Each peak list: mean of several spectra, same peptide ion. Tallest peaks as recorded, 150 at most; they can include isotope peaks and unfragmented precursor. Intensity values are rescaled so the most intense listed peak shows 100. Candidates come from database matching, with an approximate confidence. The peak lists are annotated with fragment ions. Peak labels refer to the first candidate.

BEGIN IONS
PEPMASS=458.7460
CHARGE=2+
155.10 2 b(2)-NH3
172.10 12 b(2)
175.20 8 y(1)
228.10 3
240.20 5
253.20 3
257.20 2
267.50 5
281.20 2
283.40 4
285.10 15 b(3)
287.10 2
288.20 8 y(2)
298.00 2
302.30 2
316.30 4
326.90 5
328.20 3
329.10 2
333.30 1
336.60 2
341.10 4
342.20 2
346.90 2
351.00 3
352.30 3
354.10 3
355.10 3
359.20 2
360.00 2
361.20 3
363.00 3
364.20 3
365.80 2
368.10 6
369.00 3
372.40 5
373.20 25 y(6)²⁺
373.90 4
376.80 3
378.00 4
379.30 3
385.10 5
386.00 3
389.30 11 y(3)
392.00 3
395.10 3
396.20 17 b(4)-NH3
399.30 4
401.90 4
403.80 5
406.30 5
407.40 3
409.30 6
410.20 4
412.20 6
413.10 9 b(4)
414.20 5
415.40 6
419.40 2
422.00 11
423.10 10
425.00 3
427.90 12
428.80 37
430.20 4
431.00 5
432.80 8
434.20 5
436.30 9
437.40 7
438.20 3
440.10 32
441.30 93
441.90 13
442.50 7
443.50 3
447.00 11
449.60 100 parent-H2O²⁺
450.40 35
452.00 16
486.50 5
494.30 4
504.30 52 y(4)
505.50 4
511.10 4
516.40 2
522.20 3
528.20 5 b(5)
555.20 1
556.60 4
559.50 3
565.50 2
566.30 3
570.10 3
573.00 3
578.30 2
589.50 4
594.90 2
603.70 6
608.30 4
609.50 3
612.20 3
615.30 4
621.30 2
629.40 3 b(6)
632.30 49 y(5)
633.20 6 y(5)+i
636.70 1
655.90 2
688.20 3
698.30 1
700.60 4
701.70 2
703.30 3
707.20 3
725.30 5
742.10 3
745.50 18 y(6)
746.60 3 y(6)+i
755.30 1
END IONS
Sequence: GNLQDTLR, probability 99%
Chemical formula: C37H65N13O14 | Calculated monoisotopic mass: 915.4774 Da | Source protein: Serine/threonine-protein kinase tor2 (tor2, Q9Y7K2) | Location: 1700-1707 | Order taken from the database: G1-N2

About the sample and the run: The sample derives from Schizosaccharomyces pombe. Ion dissociation was performed by CID. MS2 resolution: low (0.5 m/z tolerance).